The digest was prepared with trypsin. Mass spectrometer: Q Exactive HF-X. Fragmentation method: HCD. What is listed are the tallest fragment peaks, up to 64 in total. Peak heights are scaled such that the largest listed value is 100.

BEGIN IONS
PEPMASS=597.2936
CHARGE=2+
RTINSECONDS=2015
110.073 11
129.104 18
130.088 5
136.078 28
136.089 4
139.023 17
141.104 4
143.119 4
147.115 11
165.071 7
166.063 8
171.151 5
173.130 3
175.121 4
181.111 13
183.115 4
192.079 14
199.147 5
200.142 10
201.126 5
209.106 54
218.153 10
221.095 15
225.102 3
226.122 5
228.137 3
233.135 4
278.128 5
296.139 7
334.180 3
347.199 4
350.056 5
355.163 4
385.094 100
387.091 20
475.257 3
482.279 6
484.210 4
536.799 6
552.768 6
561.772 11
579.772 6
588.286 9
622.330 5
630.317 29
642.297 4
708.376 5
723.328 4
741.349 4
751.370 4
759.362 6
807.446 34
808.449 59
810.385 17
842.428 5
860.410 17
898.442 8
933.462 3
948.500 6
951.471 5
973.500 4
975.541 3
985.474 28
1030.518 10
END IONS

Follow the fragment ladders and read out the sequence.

The precursor m/z of 597.2936 at charge 2+ translates to a neutral mass of 1192.573 Da.

We read the y series from the C-terminus, starting from water plus a proton (19.018):
y1 147.115: +128.097 = K
y2 218.153: +71.038 = A
y3 347.199: +129.046 = E
y4 475.257: +128.058 = Q
y5 622.330: +147.073 = F
y6 751.370: +129.040 = E
y7 898.442: +147.072 = F
y8 985.474: +87.032 = S
Step from the last y ion to MH+: 208.11 = a gap, perhaps A + H

b series, read from the N-terminus, starting from a proton (1.007):
b2 209.106: +208.099 = a gap, perhaps A + H
b3 296.139: +87.033 = S

From these steps alone: [gap 208.099]SFEFQEAK.

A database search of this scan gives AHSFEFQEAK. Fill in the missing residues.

The gap of 208.099 is AH, calculated 208.096.
The peptide's calculated mass is 1192.551 Da.

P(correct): 99%
Identified fragments: y1 at 147.12 | y2 at 218.15 | y3 at 347.20 | y4 at 475.26 | y5 at 622.33 | y6 at 751.37 | y7 at 898.44 | y8 at 985.47 | y9++ at 561.77 | b2 at 209.11 | b3 at 296.14 | y1-H2O at 129.10 | y1-NH3 at 130.09 | y2-H2O at 200.14 | y2-NH3 at 201.13 | y9-H2O++ at 552.77 | b3-H2O at 278.13 | a2 at 181.11 | precursor-H2O++ at 588.29 | H immonium at 110.07